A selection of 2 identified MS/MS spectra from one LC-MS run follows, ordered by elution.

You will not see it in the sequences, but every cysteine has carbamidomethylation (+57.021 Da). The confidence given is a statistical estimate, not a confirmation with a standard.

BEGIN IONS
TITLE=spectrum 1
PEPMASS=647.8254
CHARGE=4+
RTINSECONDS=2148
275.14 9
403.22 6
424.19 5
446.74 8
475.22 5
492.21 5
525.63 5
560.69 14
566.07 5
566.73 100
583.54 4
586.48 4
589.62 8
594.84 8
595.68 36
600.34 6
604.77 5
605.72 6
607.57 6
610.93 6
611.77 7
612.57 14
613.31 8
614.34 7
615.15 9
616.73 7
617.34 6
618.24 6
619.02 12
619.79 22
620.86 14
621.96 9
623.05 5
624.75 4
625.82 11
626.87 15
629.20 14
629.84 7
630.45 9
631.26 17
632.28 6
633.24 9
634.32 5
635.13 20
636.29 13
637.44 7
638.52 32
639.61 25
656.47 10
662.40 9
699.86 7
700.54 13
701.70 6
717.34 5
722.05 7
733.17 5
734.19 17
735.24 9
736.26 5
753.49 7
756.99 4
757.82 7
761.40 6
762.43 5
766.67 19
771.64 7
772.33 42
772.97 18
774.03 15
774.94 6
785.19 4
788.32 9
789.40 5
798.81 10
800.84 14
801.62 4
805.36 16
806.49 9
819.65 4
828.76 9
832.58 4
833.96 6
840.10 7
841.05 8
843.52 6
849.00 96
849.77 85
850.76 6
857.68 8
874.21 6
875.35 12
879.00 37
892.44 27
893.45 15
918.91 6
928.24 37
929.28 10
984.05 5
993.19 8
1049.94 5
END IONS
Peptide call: NCGCLEASPSLEQLREENLKLK (0.99)
Mods: only the fixed ones
Bonds covered: 9 of 21
Order not shown by the fragments: N1-C2, G3-C4, E12-K22
Identified fragments: 700.54: y11^2, 756.99: y12^2 +L, 800.84: y13^2 +S, 849.00: y14^2 +P, 566.73: y14^3, 928.24: y16^2 +AS, 662.40: y17^3 +E, 772.33: y20^3 +GCL, 275.14: b2 +NC, 492.21: b4 +GC, 734.19: b6 +LE, 805.36: b7 +A, 892.44: b8 +S, 788.32: b7-NH3, 875.35: b8-NH3, 595.68: b11^2 or y15^3, 735.24: b6+i, 789.40: b7-NH3+i, 806.49: b7+i, 893.45: b8+i

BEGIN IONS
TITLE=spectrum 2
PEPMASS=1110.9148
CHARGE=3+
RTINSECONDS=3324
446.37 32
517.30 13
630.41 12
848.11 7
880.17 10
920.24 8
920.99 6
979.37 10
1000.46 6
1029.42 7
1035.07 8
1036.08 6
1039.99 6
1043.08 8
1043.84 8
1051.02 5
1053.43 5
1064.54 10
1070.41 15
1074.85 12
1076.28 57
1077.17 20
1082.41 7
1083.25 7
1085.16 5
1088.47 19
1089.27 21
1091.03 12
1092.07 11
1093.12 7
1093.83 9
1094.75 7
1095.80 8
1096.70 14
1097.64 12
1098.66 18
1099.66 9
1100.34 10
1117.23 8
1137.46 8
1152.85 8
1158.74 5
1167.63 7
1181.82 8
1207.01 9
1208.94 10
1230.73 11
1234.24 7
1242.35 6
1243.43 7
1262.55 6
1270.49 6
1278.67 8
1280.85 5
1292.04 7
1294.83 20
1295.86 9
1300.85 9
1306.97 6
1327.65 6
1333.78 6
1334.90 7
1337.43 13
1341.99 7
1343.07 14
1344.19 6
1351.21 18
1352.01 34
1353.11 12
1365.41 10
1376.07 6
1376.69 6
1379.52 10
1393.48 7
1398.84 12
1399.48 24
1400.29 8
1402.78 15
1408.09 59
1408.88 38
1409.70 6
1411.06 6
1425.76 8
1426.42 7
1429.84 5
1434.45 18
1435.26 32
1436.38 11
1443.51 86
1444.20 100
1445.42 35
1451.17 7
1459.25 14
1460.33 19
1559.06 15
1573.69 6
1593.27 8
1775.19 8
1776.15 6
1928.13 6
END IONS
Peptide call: TLAKDTFAATASQLHSNVVNYVQQILAPKDS (0.99)
Mods: none
Bonds covered: 12 of 30
Order not shown by the fragments: T1-L2, A3-K4, D5-A8, T10-H15, S16-N17, V18-Y21, V22-Q23, P28-D30
Identified fragments: 446.37: y4, 517.30: y5 +A, 1098.66: y10, 1573.69: y14, 1775.19: y16 +SN, 1207.01: y22^2, 1242.35: y23^2 +A, 1459.25: y27^2, 1559.06: y29^2 +AK, 1117.23: b21^2, 1230.73: b23^2 +VQ, 1294.83: b24^2 +Q, 1408.09: b26^2 +IL, 1443.51: b27^2 +A, 1076.28: b30^3 +PKD, 1402.78: b14-NH3, 920.24: b18-H2O^2, 1398.84: b26-H2O^2, 1434.45: b27-H2O^2, 1278.67: a13, 630.41: y6 or b6, 1351.21: y25^2 or b25^2, 1099.66: y10+i, 1776.15: y16+i

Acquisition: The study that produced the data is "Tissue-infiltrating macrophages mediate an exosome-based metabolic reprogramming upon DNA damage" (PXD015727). The sample under study is from Mus musculus. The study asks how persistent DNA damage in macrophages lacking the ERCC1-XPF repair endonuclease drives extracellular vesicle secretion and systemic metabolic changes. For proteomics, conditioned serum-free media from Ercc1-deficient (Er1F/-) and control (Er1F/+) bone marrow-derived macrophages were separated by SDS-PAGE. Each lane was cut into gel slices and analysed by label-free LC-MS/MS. Sample details: run type: fraction series; material: bone marrow-derived macrophage conditioned medium; medium: serum-free medium; time: 24 hours culture; extract: SDS-PAGE gel slices, in-gel trypsin digest. The enzyme used for digestion was trypsin. Measurements were performed with LTQ Orbitrap as the instrument. Fragment tolerance: 0.5 m/z.